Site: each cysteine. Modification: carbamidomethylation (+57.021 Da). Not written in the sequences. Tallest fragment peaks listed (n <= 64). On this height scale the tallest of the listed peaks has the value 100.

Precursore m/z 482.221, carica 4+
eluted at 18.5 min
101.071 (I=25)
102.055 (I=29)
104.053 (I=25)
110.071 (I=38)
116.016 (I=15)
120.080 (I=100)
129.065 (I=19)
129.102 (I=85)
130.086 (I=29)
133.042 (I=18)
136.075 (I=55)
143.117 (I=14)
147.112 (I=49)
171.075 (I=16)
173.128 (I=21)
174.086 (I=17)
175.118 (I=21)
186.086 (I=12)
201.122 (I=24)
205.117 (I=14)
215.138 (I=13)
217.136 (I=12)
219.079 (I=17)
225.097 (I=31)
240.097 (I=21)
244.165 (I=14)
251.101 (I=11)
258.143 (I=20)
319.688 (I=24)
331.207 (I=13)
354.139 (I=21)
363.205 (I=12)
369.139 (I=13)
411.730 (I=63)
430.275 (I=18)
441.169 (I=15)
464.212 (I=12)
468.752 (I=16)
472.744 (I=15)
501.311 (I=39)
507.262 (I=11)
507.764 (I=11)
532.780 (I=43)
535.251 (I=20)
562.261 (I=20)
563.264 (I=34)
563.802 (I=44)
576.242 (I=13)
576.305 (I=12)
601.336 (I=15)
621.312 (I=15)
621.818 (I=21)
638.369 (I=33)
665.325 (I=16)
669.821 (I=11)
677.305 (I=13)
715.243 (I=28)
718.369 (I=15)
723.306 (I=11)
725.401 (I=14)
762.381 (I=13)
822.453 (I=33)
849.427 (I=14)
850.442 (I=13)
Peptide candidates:
  SHESCNFGANPSHAVVGR [confident, 99%]
Backbone bonds with an ion: 13 of 17 | Specificity: one end was not made by the enzyme
Marked peaks:
mz,ion
102.06,E immonium
110.07,H immonium
120.08,F immonium
133.04,C(cam) immonium
175.12,y1
225.10,b2
319.69,y6(2+)
331.21,y3
354.14,b3
363.21,y7(2+)
411.73,y8(2+)
430.28,y4
441.17,b4
468.75,y9(2+)
501.31,y5
532.78,y11(2+)
638.37,y6
715.24,b6
725.40,y7
822.45,y8

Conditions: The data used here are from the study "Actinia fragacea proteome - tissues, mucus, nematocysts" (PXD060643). This sample is of Actinia fragacea origin. Proteome survey of the sea anemone Actinia fragacea, comparing the venomous nematocyst extract with four tissues (acrorhagi, tentacles, mesenteric filaments, column) and mucus secretion. Nematocysts were isolated from pooled tentacles of specimen batches, and tissues and mucus were dissected from three specimens, to catalogue toxins, antimicrobial peptides and other bioactive proteins. Conditions of this sample: extract: SDT buffer protein extract, trypsin digest. Cleavage enzyme: trypsin. Tandem mass spectra were obtained on Q Exactive HF by means of HCD fragmentation.